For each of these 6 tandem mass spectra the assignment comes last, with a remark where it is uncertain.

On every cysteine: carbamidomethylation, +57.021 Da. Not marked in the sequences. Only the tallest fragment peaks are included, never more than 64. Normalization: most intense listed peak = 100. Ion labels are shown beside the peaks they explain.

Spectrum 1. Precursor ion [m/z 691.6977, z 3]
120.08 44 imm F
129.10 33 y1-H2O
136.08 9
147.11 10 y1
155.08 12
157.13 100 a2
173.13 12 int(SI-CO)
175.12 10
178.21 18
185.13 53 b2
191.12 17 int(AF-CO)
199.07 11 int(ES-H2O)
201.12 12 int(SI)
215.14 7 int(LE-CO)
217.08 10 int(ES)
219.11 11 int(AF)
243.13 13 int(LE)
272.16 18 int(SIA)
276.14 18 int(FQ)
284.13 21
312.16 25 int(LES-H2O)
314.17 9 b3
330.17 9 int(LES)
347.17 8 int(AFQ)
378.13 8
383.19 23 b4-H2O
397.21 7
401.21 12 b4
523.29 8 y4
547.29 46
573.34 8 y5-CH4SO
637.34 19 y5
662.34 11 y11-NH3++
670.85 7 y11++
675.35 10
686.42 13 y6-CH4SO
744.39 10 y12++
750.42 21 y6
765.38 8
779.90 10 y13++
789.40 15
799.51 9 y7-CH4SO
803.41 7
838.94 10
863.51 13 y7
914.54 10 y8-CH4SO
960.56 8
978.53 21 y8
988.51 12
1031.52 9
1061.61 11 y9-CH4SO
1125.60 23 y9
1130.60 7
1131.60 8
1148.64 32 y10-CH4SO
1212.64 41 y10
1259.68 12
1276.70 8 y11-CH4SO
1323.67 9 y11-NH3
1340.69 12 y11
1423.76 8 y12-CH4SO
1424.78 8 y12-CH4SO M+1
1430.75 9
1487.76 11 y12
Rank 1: ALESIAFQSFDILNTM[Oxidation]KK via the M+1 peak, probability 99%
Modified residues: oxidation on M16 | Calculated monoisotopic mass: 2071.0660 Da

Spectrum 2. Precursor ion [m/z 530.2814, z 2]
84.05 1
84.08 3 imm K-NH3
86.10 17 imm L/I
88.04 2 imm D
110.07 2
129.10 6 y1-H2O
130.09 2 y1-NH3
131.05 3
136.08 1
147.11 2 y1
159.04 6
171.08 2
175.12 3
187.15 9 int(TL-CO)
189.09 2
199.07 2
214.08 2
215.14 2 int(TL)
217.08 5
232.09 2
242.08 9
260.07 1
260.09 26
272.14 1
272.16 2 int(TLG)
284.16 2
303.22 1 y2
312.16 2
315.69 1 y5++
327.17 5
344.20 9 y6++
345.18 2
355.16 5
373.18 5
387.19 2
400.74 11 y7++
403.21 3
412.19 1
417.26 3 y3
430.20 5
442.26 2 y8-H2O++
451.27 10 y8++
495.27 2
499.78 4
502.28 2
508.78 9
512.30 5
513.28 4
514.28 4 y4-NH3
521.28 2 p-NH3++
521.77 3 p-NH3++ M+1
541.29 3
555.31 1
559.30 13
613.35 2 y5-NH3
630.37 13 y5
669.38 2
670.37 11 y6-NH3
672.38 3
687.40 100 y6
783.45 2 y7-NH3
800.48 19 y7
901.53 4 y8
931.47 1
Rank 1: [Acetyl]-DTLGVNNRK via the M+1 peak, probability 90%
Modified residues: acetylation on the N-terminus | Calculated monoisotopic mass: 1057.5516 Da

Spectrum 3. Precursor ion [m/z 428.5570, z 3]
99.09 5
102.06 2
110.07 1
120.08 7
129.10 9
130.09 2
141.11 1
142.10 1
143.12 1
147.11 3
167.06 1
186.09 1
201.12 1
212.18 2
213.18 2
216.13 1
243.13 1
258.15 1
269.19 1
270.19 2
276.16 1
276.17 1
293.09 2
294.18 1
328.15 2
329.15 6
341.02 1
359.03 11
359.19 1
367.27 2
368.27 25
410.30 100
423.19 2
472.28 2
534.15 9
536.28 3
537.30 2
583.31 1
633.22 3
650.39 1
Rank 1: no peptide assigned

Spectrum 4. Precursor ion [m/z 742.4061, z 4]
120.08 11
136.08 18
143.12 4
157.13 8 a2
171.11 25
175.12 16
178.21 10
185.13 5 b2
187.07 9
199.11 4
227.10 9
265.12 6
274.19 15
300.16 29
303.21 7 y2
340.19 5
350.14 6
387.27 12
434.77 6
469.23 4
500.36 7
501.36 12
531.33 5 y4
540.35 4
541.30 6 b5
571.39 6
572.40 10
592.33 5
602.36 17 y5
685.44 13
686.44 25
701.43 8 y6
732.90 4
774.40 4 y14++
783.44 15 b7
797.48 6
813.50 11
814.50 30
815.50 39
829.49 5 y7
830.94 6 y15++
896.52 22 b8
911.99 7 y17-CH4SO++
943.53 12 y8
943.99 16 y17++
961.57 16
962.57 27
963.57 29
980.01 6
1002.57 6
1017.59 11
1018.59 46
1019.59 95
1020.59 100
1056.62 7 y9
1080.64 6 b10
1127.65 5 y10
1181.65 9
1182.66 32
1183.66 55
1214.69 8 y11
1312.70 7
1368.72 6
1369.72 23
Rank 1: AIENIKNIIAPELEGM[Oxidation]SALNQVAIDRK, probability 99%
Modified residues: oxidation on M16 | Calculated monoisotopic mass: 2965.5907 Da | Precursor error: +1.6 ppm

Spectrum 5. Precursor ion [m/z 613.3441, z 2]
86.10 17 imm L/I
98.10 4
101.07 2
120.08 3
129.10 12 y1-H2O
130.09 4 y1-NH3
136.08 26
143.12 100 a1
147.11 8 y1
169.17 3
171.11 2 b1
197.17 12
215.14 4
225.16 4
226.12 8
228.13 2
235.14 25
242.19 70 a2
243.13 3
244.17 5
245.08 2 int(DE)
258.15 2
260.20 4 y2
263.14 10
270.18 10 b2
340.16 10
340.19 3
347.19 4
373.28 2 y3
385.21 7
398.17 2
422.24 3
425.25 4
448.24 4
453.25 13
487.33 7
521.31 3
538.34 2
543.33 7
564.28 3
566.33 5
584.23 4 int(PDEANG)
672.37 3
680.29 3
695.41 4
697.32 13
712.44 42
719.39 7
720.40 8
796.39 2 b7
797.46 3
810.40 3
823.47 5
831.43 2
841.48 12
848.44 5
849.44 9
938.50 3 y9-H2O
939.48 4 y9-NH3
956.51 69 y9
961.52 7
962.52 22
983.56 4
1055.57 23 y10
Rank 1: [Acetyl]-KVPDEANGIIK, probability 90%; alternatively [Acetyl]-KVDPEANGIIK, probability 5%
The peaks leave doubt about the order of one residue pair.
Modified residues: acetylation on the N-terminus | Calculated monoisotopic mass: 1224.6714 Da | Precursor error: +1.8 ppm

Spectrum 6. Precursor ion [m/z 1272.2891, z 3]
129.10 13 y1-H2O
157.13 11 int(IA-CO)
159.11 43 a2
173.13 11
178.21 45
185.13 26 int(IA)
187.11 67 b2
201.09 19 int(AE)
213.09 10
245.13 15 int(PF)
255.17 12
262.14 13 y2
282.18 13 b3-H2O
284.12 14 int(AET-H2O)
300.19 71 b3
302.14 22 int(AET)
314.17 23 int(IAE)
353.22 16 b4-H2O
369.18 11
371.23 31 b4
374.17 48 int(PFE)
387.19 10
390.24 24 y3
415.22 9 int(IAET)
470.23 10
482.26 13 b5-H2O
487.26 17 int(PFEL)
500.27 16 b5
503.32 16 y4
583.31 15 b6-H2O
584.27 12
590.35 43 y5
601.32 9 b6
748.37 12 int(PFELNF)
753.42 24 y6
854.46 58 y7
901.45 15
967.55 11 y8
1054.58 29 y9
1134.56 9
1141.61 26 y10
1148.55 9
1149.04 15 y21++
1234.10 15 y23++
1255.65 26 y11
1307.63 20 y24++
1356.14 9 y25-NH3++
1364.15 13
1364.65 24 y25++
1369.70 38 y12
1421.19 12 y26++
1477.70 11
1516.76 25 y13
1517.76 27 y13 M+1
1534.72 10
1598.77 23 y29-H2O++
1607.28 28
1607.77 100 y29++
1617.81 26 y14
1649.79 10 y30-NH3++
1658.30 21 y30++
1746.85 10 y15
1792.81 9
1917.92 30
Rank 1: SVIAETPFELNFGLSGAYGN[Deamidated]ETFNNSSITYSLKDK, probability 75%; alternatively SVIAETPFELNFGLSGAYGNETFNNSSITYSLKDK via the M+1 peak, probability 10%; alternatively SVIAETPFELN[Deamidated]FGLSGAYGNETFNNSSITYSLKDK, probability 10%

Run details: The sample was sourced from Borreliella burgdorferi. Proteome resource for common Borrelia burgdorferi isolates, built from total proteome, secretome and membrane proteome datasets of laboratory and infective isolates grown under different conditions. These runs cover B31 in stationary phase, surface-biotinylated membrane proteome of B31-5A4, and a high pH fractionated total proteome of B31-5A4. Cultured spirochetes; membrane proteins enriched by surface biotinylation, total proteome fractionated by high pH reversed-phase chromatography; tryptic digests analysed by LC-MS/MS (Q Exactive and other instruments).